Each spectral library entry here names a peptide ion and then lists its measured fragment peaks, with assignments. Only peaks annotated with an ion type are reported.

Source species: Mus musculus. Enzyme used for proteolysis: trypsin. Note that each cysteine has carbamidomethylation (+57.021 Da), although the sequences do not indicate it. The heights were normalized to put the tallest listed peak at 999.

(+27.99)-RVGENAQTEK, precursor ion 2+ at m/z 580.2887
129.10 [999] [y1-H2O]
783.37 [968] [b7]
147.11 [943] [y1]
655.32 [725] [b6]
1013.47 [702] [b9]
584.28 [644] [b5]
130.09 [604] [y1-NH3]
571.28 [569] [parent-H2O²⁺]
258.14 [537] [y2-H2O]
377.20 [518] [y3]
884.42 [495] [b8]
856.42 [437] [a8]
985.47 [430] [a9]
755.38 [419] [a7]
470.24 [399] [b4]
328.16 [383] [b6²⁺]
571.78 [373] [parent-NH3²⁺]
627.32 [325] [a6]
276.15 [324] [y2]
866.41 [287] [b8-H2O]
433.71 [218] [b8-H2O²⁺]
101.07 [192] [immonium Q]
102.06 [189] [immonium E]
442.71 [184] [b8²⁺]
876.40 [130] [y8]
185.10 [120] [b1]
690.34 [104] [y6]
498.23 [96] [b9-H2O²⁺]
505.25 [90] [y4]
341.19 [85] [b3]
487.26 [79] [y4-H2O]
638.29 [79] [b6-NH3]
359.19 [76] [y3-H2O]
434.20 [74] [b8-NH3²⁺]
324.16 [74] [b3-NH3]
Confidence: 90%

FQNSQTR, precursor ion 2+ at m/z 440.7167
120.08 [999] [immonium F]
605.30 [686] [y5]
716.33 [230] [y6-NH3]
491.26 [129] [y4]
733.36 [127] [y6]
276.13 [106] [b2]
175.12 [100] [y1]
358.18 [99] [y6-H2O²⁺]
259.11 [85] [b2-NH3]
588.27 [80] [y5-NH3]
276.17 [51] [y2]
404.23 [33] [y3]
587.29 [30] [y5-H2O]
101.07 [29] [immonium Q]
358.67 [22] [y6-NH3²⁺]
158.09 [21] [y1-NH3]
259.14 [18] [y2-NH3]
387.20 [18] [y3-NH3]
330.14 [18] [int. QNS]
715.35 [14] [y6-H2O]
248.14 [13] [a2]
432.20 [12] [parent-NH3²⁺]
112.09 [12] [immonium R-NH3]
474.23 [11] [y4-NH3]
Confidence: 99%